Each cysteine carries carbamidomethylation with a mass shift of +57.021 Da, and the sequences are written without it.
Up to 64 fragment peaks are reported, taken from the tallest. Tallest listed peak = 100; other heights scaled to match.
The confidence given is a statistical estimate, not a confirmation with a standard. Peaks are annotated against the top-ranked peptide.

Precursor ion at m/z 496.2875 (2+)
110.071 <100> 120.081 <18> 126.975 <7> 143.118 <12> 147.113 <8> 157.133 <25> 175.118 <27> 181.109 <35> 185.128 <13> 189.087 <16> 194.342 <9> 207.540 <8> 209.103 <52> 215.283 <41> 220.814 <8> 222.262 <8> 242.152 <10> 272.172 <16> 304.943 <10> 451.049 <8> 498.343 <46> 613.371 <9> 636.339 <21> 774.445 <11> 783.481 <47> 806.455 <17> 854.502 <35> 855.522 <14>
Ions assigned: imm(H) = 110.071, y1+ = 175.118, a2+ = 181.109, b2+ = 209.103, internal-AGL = 242.152, y2+ = 272.172, y4+ = 498.343, y5+ = 613.371, y7+ = 783.481, y8+ = 854.502
Peptide: HAGLDLLPR (confidence 0.99)
Elemental formula: C44H74N14O12 | Cleavages seen: 6 of 8 | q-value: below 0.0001 | Taxon: Mycobacterium tuberculosis | Order not shown by the fragments: G3-L4

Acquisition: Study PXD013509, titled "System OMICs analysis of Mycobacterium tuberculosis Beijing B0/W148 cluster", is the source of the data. Material from Mycobacterium tuberculosis was analysed. Sample conditions: material: cells; medium: Middlebrook 7H9 with OADC; extract: whole-cell lysate, in-gel trypsin digest. Digestion: trypsin. Data were collected on Q Exactive.